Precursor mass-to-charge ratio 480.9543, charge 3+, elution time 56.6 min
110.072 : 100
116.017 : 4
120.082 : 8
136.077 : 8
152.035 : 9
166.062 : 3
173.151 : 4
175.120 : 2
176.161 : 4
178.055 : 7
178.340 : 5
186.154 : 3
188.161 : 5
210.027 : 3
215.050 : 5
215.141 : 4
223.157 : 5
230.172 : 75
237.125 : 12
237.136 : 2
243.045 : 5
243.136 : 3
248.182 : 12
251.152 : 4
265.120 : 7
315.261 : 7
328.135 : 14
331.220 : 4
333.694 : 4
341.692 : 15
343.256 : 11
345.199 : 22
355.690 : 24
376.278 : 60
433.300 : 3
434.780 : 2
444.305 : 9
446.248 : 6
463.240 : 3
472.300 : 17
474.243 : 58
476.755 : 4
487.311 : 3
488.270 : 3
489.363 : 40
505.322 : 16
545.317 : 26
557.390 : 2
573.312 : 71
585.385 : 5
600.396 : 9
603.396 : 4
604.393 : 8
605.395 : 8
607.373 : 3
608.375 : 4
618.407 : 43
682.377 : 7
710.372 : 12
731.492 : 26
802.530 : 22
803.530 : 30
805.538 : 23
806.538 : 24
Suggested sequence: [TMT6plex]-DVEHIEIK[TMT6plex]
Probability: 0.45
Alternative assignments: [TMT6plex]-DVEHEIIK[TMT6plex] (0.30)
Measured neutral mass: 1439.841 Da
Peaks accounted for (top candidate): 110.07 immonium H | 215.14 internal IE-CO | 223.16 internal HI-CO | 230.17 cleaved tag | 243.14 internal IE | 251.15 internal HI | 345.20 b1 | 355.69 b4++ | 376.28 y1 | 434.78 y5++ | 476.76 b6++ | 489.36 y2 | 545.32 a3 | 573.31 b3 | 600.40 y3-H2O | 618.41 y3 | 682.38 a4 | 710.37 b4 | 731.49 y4

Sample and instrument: Species listed for the study: Homo sapiens and Rattus norvegicus. Proteins were digested with trypsin. MS/MS on Orbitrap Fusion Lumos, fragmentation by HCD.